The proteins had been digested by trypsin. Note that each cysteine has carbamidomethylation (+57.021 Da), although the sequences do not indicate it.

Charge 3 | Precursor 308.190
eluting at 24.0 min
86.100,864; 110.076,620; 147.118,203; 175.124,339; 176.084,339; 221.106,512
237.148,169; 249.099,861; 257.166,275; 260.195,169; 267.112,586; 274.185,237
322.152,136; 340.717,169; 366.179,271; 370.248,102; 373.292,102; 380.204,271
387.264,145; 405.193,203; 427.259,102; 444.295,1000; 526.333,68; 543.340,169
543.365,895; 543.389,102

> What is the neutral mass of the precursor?
921.548 Da, i.e. (m/z − 1.00728) × 3.

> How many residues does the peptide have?
Number of residues: 8.

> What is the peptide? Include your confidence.
IEHVGIVR
Est. probability: 99%

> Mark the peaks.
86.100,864 n/a; 110.076,620 n/a; 147.118,203 n/a; 175.124,339 n/a; 176.084,339 n/a; 221.106,512 n/a
237.148,169 n/a; 249.099,861 n/a; 257.166,275 n/a; 260.195,169 n/a; 267.112,586 n/a; 274.185,237 y2
322.152,136 n/a; 340.717,169 y6++; 366.179,271 internal EHV; 370.248,102 y3-NH3; 373.292,102 n/a; 380.204,271 n/a
387.264,145 y3; 405.193,203 n/a; 427.259,102 y4-NH3; 444.295,1000 y4; 526.333,68 y5-NH3; 543.340,169 n/a
543.365,895 y5; 543.389,102 n/a

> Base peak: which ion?
At m/z 444.295: y4, corresponding to the last 4 residues (GIVR), charge 1+.

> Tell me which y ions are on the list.
y2, y3, y4, y5 and y6.

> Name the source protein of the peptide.
UDP-3-O-acylglucosamine N-acyltransferase (lpxD, O24991, Helicobacter pylori), residues 189 to 196.

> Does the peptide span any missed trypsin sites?
No missed cleavages.